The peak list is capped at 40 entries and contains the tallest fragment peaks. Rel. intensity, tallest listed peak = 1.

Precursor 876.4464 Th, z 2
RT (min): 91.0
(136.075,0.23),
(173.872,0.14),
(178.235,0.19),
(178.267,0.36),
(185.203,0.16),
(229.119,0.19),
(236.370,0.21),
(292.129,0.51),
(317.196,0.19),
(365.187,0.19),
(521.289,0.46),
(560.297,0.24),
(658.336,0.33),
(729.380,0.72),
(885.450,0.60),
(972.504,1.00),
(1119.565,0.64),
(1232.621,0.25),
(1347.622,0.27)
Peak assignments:
317.196 y3 +AAR
521.289 y5 +GF
658.336 y6 +H
729.380 y7 +A
972.504 y10 +SGV
1119.565 y11 +F
560.297 y11^2+
292.129 b2 +YQ
229.119 int. LD
136.075 Y immonium
Match: YQLDLFSGVAHGFAAR, probable, 90%
Modifications: none
Chemical formula: C81H118N22O22
Error: -0.5 ppm
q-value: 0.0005
Neutral mass: 1750.878 Da

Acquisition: For digestion, trypsin was used. Acquired with HCD fragmentation.